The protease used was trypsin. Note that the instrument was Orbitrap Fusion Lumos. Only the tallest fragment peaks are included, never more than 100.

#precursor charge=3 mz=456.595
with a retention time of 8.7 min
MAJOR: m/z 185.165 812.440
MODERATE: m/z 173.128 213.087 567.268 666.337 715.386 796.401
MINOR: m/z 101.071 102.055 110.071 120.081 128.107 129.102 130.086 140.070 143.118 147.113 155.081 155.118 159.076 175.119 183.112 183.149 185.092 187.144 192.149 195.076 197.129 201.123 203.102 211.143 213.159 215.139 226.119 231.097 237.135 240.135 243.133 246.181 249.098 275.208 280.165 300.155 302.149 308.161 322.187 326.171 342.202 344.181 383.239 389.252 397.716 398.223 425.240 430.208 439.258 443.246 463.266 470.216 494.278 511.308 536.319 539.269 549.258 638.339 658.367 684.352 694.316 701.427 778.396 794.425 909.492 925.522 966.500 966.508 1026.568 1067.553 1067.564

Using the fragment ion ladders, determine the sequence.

Precursor at m/z 456.595 and 3+, hence neutral mass 1366.763 Da.

Here is the y series, read from the C-terminus and starting from water plus a proton (19.018):
y1 147.113: +128.095 = K
y2 246.181: +99.068 = V
y3 383.239: +137.058 = H
y5 658.367: +275.128 = tentatively F + Q, or K + M(+15.99), order unknown
y6 715.386: +57.019 = G
y7 812.440: +97.054 = P
y8 925.522: +113.082 = L/I
y9 1026.568: +101.046 = T
Last y -> MH+ (whole peptide): 341.20 = an open gap

With a proton (1.007) as the starting point, the b ladder from the N-terminus reads:
b2 213.159: +212.152 = tentatively L/I + V, order unknown
b3 342.202: +129.043 = E
b4 443.246: +101.044 = T

These singly charged ions give only part of the sequence: [gap 212.152]ETLPG[gap 275.128]HVK. Each L may be isoleucine.

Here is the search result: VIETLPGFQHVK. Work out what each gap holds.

VI accounts for the 212.152 gap (calc. 212.152).
FQ accounts for the 275.128 gap (calc. 275.127).
Its calculated mass is 1366.761 Da, and the precursor gives 1366.763.

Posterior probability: 0.99
Assigned peaks: y1 147.113; y2 246.181; y3 383.239; y5 658.367; y6 715.386; y7 812.440; y8 925.522; y8++ 463.266; y9 1026.568; b2 213.159; b3 342.202; b4 443.246; y1-H2O 129.102; y1-NH3 130.086; b4-H2O 425.240; a2 185.165; internal PG 155.081; internal LP-CO 183.149; internal TL-CO 187.144; internal TL-H2O 197.129; internal ET-CO 203.102; internal LP 211.143; internal ET-H2O 213.087; internal TL 215.139; internal ET 231.097; internal HV 237.135; internal IE 243.133; internal PGF 302.149; internal IET-H2O 326.171; internal IET 344.181; internal PGFQ 430.208; internal GFQH 470.216; internal PGFQH 567.268; internal PGFQHV 666.337; imm. Q 101.071; imm. E 102.055; imm. H 110.071; imm. F 120.081